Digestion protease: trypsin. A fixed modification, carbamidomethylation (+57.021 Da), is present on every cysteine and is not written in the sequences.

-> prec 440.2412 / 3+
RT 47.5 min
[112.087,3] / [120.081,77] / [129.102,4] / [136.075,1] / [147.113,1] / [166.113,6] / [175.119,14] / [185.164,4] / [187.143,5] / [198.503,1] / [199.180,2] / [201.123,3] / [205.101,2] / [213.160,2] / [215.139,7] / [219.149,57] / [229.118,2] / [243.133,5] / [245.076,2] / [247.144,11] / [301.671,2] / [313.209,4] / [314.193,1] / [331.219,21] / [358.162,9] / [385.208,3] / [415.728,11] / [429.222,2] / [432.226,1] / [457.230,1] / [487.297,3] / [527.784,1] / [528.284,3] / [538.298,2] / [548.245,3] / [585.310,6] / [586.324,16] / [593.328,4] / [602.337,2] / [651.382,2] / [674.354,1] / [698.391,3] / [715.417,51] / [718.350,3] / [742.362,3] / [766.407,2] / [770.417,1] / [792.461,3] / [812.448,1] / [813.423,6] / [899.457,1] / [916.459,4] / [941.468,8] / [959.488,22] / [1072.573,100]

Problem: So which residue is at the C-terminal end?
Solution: Arginine, i.e. R.

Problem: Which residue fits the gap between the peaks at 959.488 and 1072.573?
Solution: The match is leucine or isoleucine (L/I): gap 113.085, residue mass 113.084.

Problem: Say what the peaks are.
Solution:
mz,ion
175.119,y1 +R
331.219,y2 +R
166.113,y2²⁺
602.337,y5 +GVD
301.671,y5²⁺
715.417,y6 +L
415.728,y7²⁺ +D
959.488,y8 +E
1072.573,y9 +I
586.324,y10²⁺ +V
247.144,b2 +FV
313.209,y2-H2O
314.193,y2-NH3
429.222,y3-NH3
528.284,y4-NH3
585.310,y5-NH3
698.391,y6-NH3
813.423,y7-NH3
527.784,y9-H2O²⁺
219.149,a2
185.164,VI-CO internal
201.123,DL-CO internal
213.160,VI internal
215.139,IE-CO internal
229.118,DL internal
243.133,IE internal
245.076,ED internal
358.162,IED internal
385.208,DLGV internal
457.230,VIED internal
112.087,immonium R-NH3
120.081,immonium F

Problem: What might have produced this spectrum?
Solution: FVIEDLGVDRR
Conf.: almost certain, 99%

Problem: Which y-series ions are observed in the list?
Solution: y1, y2, y5, y6, y7, y8, y9 and y10.

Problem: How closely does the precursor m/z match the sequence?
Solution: Expected m/z 440.2420; deviation -1.8 ppm.